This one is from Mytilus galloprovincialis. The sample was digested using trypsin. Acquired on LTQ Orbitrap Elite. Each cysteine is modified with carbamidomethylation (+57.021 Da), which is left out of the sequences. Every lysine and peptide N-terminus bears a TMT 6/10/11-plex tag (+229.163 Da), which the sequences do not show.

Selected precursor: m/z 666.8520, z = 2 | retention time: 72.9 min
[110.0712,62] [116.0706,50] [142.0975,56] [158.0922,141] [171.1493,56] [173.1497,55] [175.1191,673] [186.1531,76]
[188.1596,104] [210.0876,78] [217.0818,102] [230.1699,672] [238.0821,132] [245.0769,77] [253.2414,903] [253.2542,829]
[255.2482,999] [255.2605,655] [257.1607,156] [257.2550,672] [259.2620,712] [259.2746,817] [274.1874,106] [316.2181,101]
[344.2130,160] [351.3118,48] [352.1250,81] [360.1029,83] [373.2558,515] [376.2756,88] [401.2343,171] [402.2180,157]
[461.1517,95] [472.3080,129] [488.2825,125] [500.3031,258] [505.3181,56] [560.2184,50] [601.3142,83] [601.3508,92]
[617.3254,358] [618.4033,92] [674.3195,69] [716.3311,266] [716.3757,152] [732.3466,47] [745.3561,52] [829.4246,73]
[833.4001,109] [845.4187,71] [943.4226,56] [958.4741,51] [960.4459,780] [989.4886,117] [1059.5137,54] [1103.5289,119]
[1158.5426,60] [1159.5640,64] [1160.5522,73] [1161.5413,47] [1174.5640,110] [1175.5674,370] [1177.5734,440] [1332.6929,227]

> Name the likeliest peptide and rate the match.
1. NGVTDEDVVR [0.99]

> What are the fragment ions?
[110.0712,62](unknown) [116.0706,50](unknown) [142.0975,56](unknown) [158.0922,141](y1-NH3+) [171.1493,56](unknown) [173.1497,55](unknown) [175.1191,673](y1+) [186.1531,76](unknown)
[188.1596,104](unknown) [210.0876,78](unknown) [217.0818,102](unknown) [230.1699,672](cleaved tag) [238.0821,132](unknown) [245.0769,77](unknown) [253.2414,903](unknown) [253.2542,829](unknown)
[255.2482,999](unknown) [255.2605,655](unknown) [257.1607,156](y2-NH3+) [257.2550,672](unknown) [259.2620,712](unknown) [259.2746,817](unknown) [274.1874,106](y2+) [316.2181,101](a1+)
[344.2130,160](b1+) [351.3118,48](unknown) [352.1250,81](unknown) [360.1029,83](int DED) [373.2558,515](y3+) [376.2756,88](unknown) [401.2343,171](b2+) [402.2180,157](unknown)
[461.1517,95](int TDED) [472.3080,129](a3+) [488.2825,125](y4+) [500.3031,258](b3+) [505.3181,56](unknown) [560.2184,50](unknown) [601.3142,83](unknown) [601.3508,92](b4+)
[617.3254,358](y5+) [618.4033,92](unknown) [674.3195,69](unknown) [716.3311,266](unknown) [716.3757,152](b5+) [732.3466,47](y6+) [745.3561,52](unknown) [829.4246,73](unknown)
[833.4001,109](y7+) [845.4187,71](b6+) [943.4226,56](b7-NH3+) [958.4741,51](unknown) [960.4459,780](b7+) [989.4886,117](y9+) [1059.5137,54](b8+) [1103.5289,119](unknown)
[1158.5426,60](unknown) [1159.5640,64](unknown) [1160.5522,73](unknown) [1161.5413,47](unknown) [1174.5640,110](unknown) [1175.5674,370](unknown) [1177.5734,440](unknown) [1332.6929,227](parent+)

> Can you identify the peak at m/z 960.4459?
m/z 960.4459 is assigned as b7+, that is, the first 7 residues (NGVTDED), charge 1+.

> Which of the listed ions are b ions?
b1, b2, b3, b4, b5, b6, b7 and b8.

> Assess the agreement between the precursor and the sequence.
m/z calculated: 666.8515. Resulting error: +0.8 ppm.

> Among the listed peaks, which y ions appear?
y1, y2, y3, y4, y5, y6, y7 and y9.